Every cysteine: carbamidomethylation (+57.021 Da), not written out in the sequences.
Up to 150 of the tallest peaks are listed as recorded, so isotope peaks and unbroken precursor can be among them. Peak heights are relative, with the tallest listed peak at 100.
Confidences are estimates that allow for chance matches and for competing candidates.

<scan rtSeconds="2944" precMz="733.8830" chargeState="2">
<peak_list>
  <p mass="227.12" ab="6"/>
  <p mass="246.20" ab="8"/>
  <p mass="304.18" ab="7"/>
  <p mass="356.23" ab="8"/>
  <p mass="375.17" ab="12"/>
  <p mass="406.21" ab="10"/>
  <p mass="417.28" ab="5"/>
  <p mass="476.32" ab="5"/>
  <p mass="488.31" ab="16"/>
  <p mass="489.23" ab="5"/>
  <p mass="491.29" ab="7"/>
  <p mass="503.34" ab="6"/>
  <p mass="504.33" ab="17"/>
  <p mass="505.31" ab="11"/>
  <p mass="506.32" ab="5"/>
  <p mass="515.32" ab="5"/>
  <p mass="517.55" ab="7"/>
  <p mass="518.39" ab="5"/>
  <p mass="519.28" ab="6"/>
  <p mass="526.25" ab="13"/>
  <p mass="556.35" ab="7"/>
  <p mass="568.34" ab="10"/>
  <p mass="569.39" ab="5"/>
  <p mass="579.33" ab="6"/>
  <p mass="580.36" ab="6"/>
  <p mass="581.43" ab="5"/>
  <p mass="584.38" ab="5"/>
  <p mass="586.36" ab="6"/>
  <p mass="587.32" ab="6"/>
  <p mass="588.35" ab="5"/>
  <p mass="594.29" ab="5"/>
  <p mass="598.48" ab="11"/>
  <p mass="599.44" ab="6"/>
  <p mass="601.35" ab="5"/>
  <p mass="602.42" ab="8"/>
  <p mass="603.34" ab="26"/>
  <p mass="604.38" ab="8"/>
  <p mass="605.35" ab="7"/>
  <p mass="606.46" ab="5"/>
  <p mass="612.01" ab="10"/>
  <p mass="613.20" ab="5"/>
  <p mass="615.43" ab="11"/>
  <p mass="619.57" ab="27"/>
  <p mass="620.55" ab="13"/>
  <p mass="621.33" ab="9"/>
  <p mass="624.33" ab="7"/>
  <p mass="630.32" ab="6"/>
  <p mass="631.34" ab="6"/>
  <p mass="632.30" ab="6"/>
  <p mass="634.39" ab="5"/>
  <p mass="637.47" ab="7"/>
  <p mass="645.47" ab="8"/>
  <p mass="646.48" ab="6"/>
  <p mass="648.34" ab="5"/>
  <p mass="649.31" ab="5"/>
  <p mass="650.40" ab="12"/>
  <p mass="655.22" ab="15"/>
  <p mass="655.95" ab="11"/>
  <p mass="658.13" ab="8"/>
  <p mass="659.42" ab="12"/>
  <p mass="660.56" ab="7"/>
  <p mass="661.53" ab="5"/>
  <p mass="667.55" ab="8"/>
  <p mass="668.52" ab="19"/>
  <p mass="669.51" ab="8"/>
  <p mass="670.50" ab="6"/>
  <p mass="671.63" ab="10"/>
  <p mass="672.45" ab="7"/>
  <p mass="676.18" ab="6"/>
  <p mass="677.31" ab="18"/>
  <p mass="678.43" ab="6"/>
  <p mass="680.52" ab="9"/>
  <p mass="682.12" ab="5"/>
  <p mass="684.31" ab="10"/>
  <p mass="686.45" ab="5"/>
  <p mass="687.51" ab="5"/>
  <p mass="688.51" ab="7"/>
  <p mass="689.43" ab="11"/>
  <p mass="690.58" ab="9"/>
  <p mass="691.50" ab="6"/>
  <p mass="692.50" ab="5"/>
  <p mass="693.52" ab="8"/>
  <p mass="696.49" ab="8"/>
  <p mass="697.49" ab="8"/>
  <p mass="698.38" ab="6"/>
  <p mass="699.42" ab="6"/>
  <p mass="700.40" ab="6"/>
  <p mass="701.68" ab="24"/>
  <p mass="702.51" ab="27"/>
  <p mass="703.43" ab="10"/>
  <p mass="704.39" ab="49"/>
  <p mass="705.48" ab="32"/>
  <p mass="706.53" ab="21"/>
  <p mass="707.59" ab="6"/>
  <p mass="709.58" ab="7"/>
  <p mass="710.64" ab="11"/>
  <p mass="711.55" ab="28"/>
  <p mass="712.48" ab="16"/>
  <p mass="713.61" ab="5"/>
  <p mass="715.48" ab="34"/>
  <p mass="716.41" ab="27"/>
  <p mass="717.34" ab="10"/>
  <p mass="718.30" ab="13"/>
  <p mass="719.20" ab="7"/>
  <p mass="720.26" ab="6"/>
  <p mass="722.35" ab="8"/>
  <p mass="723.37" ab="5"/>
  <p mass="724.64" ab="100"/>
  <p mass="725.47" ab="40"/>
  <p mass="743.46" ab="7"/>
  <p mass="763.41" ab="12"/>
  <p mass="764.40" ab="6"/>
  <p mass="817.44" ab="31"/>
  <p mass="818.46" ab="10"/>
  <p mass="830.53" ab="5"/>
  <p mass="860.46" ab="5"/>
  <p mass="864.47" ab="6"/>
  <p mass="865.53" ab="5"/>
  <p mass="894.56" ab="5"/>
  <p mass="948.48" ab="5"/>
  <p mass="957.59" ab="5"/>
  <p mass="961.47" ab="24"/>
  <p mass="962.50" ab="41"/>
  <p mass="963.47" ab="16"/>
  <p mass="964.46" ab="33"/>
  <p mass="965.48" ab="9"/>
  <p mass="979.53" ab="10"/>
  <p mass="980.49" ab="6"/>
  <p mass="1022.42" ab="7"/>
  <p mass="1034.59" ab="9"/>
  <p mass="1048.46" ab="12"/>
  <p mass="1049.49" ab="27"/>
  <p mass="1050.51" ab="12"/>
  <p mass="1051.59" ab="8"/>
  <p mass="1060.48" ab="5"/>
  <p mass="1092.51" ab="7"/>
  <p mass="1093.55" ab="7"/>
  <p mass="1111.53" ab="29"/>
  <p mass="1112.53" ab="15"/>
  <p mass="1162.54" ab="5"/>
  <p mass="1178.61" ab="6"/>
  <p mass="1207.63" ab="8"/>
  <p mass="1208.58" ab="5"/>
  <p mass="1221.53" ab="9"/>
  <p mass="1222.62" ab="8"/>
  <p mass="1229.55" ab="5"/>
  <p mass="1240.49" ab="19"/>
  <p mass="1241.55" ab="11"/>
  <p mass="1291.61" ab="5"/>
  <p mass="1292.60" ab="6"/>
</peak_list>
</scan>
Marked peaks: y2 +AR (246.20) | y3 +E (375.17) | y4 +L (488.31) | y5 +D (603.34) | y6 +T (704.39) | y7 +I (817.44) | y8 +M(+15.99) (964.46) | y9 +F (1111.53) | y10 +E (1240.49) | y11^2+ +L (677.31) | b2 +LL (227.12) | b3 +E (356.23) | b4 +F (503.34) | b5 +M(+15.99) (650.40) | b6 +I (763.41) | b7 +T (864.47) | b8 +D (979.53) | b9 +L (1092.51) | b10 +E (1221.53) | b11 +A (1292.60) | b5-18 (632.30) | b8-18 (961.47) | prec-18^2+ (724.64) | y4 13C (489.23) | y5 13C (604.38) | b6 13C (764.40) | y7 13C (818.46) | y8 13C (965.48) | b8 13C (980.49) | y9 13C (1112.53) | y10 13C (1241.55)
Rank 1: LLEFM(+15.99)ITDLEAR (0.99)
Mods: oxidation on M5 | Monoisotopic mass: 1465.7487 Da | Error: +1.9 ppm | Explained intensity: 31% | Cleavages seen: 11 of 11 | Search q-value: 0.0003 | Cleavage: one end was not made by the enzyme | Residues whose order the peaks leave open: none

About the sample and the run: Recorded for this sample: run type: standard; material: synthetic tryptic peptide pool. The instrument in this experiment was Orbitrap Fusion ETD; ions were fragmented by CID. Fragments were measured at unit resolution, so match them within 0.5 m/z. Sample: chemically synthesised peptides.